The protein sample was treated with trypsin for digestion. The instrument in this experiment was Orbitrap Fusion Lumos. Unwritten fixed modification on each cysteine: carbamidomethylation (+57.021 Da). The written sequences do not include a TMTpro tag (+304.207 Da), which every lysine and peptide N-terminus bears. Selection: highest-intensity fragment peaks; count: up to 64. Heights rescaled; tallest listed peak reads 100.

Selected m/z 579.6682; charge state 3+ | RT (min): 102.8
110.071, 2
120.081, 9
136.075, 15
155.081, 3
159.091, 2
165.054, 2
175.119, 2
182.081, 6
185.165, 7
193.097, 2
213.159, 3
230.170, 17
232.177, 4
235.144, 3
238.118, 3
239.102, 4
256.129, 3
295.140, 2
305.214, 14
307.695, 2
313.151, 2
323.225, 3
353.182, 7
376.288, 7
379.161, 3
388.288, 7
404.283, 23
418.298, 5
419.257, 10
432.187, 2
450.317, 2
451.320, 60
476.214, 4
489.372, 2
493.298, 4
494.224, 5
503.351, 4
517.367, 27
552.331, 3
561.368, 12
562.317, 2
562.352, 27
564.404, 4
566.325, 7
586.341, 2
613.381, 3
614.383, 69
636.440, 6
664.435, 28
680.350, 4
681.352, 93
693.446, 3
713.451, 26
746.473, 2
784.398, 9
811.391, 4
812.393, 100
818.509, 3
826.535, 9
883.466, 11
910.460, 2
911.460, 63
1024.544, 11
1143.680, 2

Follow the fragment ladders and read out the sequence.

At charge 3+, a precursor m/z of 579.6682 gives a neutral mass of 1735.983 Da.

y ions read from the C-terminal end; the starting point is water plus a proton (19.018):
y1 451.320: +432.302 = K(+304.21)
y2 614.383: +163.063 = Y
y3 713.451: +99.068 = V
y4 826.535: +113.084 = L/I
The whole peptide (MH+) lies 910.46 above the last y ion, matching an unresolved gap

For the b series, read from the N-terminus and start from a proton (1.007):
b1 419.257: +418.250 = N with the terminal +304.21
b2 566.325: +147.068 = F
b3 681.352: +115.027 = D
b4 812.393: +131.041 = M
b5 911.460: +99.067 = V
b6 1024.544: +113.084 = L/I
Subtracting water and the last b ion from MH+: 694.44 = an unresolved gap

Matched to NFDMVIVYK, 1735.983 Da calc. The masses do not tell L from I, so that choice is not read from the ladders.

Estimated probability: 99%
Fragment matches:
F immonium 120.081
Y immonium 136.075
int. VI-CO 185.165
int. VI 213.159
cleaved tag 305.214
y2++ 307.695
b1 419.257
y1 451.320
b2 566.325
y7++ 586.341
y2 614.383
b3 681.352
y3 713.451
a4 784.398
b4 812.393
y4 826.535
a5 883.466
b5 911.460
b6 1024.544